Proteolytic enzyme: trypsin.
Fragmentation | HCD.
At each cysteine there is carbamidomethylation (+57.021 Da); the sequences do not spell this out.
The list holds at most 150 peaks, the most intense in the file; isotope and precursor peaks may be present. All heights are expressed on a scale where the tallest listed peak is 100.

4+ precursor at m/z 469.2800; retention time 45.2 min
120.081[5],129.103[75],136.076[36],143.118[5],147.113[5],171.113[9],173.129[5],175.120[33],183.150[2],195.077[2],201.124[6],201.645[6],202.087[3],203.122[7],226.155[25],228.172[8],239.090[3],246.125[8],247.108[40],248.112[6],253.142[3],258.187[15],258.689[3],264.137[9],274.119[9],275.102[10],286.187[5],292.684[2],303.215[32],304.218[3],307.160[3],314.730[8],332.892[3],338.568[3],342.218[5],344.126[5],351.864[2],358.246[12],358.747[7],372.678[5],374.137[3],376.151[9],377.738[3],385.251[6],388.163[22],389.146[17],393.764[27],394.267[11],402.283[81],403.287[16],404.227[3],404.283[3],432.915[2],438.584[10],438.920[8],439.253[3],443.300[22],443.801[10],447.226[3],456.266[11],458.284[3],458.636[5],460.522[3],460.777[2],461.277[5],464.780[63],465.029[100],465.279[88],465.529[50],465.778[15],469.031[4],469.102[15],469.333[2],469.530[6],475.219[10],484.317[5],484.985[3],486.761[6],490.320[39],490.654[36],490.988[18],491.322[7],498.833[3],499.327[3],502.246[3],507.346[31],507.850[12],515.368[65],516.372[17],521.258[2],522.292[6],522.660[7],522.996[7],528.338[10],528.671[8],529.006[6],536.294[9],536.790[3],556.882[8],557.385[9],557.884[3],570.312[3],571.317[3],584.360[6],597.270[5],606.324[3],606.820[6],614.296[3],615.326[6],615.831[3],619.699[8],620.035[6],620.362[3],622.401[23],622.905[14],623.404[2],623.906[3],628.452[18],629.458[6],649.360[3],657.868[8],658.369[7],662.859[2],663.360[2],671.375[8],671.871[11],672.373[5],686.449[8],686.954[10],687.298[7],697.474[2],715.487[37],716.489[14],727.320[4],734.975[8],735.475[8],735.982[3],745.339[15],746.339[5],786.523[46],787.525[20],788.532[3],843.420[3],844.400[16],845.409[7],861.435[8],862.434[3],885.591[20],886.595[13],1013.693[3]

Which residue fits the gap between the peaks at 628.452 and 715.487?
For a gap of 87.035, the match is serine (S), with residue mass 87.032.

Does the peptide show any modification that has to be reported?
No.

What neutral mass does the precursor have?
It is 1873.091 Da, since (m/z − 1.00728) × 4 gives that value.

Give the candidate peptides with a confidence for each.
{"QYNPKMVKVASLLVKR": "fairly high"}

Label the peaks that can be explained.
175.120 (y1), 303.215 (y2), 402.283 (y3), 201.645 (y3++), 515.368 (y4), 258.187 (y4++), 628.452 (y5), 314.730 (y5++), 715.487 (y6), 358.246 (y6++), 786.523 (y7), 393.764 (y7++), 885.591 (y8), 443.300 (y8++), 1013.693 (y9), 507.346 (y9++), 338.568 (y9+++), 556.882 (y10++), 622.401 (y11++), 686.449 (y12++), 734.975 (y13++), 490.320 (y13+++), 528.338 (y14+++), 861.435 (b7), 286.187 (y2-NH3), 697.474 (y6-H2O), 498.833 (y9-NH3++), 274.119 (b2-H2O), 275.102 (b2-NH3), 388.163 (b3-H2O), 389.146 (b3-NH3), 614.296 (b5-NH3), 307.160 (b5-H2O++), 745.339 (b6-NH3), 372.678 (b6-H2O++), 843.420 (b7-H2O), 844.400 (b7-NH3), 536.294 (b9-NH3++), 615.326 (b11-NH3++), 671.375 (b12-H2O++), 671.871 (b12-NH3++), 264.137 (a2), 464.780 (precursor-H2O++++), 465.029 (precursor-NH3++++), 143.118 (int. VA-CO), 171.113 (int. VA), 173.129 (int. SL-CO), 201.124 (int. SL), 226.155 (int. PK), 228.172 (int. VK), 456.266 (int. PKMV), 458.284 (int. MVKV), 584.360 (int. PKMVK), 136.076 (immonium Y), 258.689 (y4++ isotope), 304.218 (y2 isotope), 358.747 (y6++ isotope), 394.267 (y7++ isotope), 403.287 (y3 isotope), 443.801 (y8++ isotope), 465.279 (precursor-NH3++++ isotope), 465.529 (precursor-NH3++++ 2nd isotope), 465.778 (precursor-NH3++++ 3rd isotope), 490.654 (y13+++ isotope), 490.988 (y13+++ 2nd isotope), 491.322 (y13+++ 3rd isotope), 507.850 (y9++ isotope), 516.372 (y4 isotope), 528.671 (y14+++ isotope), 529.006 (y14+++ 2nd isotope), 557.385 (y10++ isotope), 557.884 (y10++ 2nd isotope), 615.831 (b11-NH3++ isotope), 622.905 (y11++ isotope), 623.404 (y11++ 2nd isotope), 623.906 (y11++ 3rd isotope), 629.458 (y5 isotope), 672.373 (b12-NH3++ isotope), 686.954 (y12++ isotope), 716.489 (y6 isotope), 735.475 (y13++ isotope), 735.982 (y13++ 2nd isotope), 746.339 (b6-NH3 isotope), 787.525 (y7 isotope), 788.532 (y7 2nd isotope), 845.409 (b7-NH3 isotope), 862.434 (b7 isotope), 886.595 (y8 isotope)

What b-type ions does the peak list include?
b7.